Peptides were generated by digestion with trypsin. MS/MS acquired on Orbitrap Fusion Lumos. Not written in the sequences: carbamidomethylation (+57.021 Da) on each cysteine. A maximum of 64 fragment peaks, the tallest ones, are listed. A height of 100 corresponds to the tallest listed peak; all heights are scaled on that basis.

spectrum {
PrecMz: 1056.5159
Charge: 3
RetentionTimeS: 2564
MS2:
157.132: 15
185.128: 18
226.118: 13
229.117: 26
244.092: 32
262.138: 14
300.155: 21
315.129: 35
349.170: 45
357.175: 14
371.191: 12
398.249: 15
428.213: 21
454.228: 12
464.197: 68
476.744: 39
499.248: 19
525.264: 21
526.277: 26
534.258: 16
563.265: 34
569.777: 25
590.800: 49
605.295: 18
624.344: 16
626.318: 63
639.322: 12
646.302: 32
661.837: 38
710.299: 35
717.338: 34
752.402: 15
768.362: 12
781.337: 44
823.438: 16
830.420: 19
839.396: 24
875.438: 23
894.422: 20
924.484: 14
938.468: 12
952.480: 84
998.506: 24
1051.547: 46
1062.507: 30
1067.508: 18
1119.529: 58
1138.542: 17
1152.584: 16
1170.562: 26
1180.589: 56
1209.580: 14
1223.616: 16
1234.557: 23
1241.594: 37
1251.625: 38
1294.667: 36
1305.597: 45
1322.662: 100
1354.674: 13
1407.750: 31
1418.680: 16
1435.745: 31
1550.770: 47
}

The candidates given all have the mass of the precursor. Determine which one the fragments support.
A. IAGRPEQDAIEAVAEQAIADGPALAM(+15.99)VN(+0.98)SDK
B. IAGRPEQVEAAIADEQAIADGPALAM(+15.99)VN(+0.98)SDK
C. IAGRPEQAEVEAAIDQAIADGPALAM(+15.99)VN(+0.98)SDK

(C)
Matched b and y fragment ions: 25 for A, 20 for B and 30 for C.

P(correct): 99%
Ion assignments:
* 157.132 = a2
* 185.128 = b2
* 226.118 = internal GPA
* 229.117 = internal EV
* 244.092 = internal DQ
* 262.138 = y2
* 300.155 = internal AEV
* 315.129 = internal DQA
* 349.170 = y3
* 357.175 = internal IDQ
* 371.191 = internal VEAA
* 398.249 = b4
* 428.213 = internal QAEV
* 464.197 = y4
* 476.744 = b9^2+
* 526.277 = b10^2+
* 563.265 = y5
* 590.800 = b11^2+
* 624.344 = b6
* 626.318 = b12^2+
* 646.302 = y6-CH4SO
* 661.837 = b13^2+
* 710.299 = y6
* 717.338 = y7-CH4SO
* 752.402 = b7
* 781.337 = y7
* 823.438 = b8
* 830.420 = y8-CH4SO
* 875.438 = b17^2+
* 894.422 = y8
* 924.484 = a9
* 952.480 = b9
* 998.506 = y10-CH4SO
* 1051.547 = b10
* 1062.507 = y10
* 1119.529 = y11
* 1170.562 = y12-CH4SO
* 1180.589 = b11
* 1234.557 = y12
* 1241.594 = y13-CH4SO
* 1251.625 = b12
* 1294.667 = a13
* 1305.597 = y13
* 1322.662 = b13
* 1354.674 = y14-CH4SO
* 1407.750 = a14
* 1418.680 = y14
* 1435.745 = b14
* 1550.770 = b15